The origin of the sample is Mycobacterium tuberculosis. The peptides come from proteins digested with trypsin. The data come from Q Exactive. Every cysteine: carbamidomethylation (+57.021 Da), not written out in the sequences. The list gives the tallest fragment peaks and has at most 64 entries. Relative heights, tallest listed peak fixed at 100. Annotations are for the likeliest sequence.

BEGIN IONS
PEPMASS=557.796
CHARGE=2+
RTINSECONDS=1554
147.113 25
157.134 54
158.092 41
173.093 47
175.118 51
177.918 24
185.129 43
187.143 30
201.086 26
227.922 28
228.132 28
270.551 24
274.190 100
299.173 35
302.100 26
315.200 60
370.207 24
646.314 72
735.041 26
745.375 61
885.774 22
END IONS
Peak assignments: 175.118 (y1); 274.190 (y2); 646.314 (y6); 745.375 (y7); 185.129 (b2); 299.173 (b3); 370.207 (b4); 158.092 (y1-NH3); 157.134 (a2); 228.132 (int LN); 302.100 (int ADD)
Interpretation: ALNAVAADDVR
Reliability: confident, 99%
Also possible: nothing close
Modifications: none | Elemental formula: C46H79N15O17 | Theoretical neutral mass: 1113.5778 Da | Matched intensity: 63% | Source protein: Malate dehydrogenase (mdh, P9WK13) | Protein positions: 116-126 | Species: Mycobacterium tuberculosis | Stretches of unproven order: A1-L2, A6-D9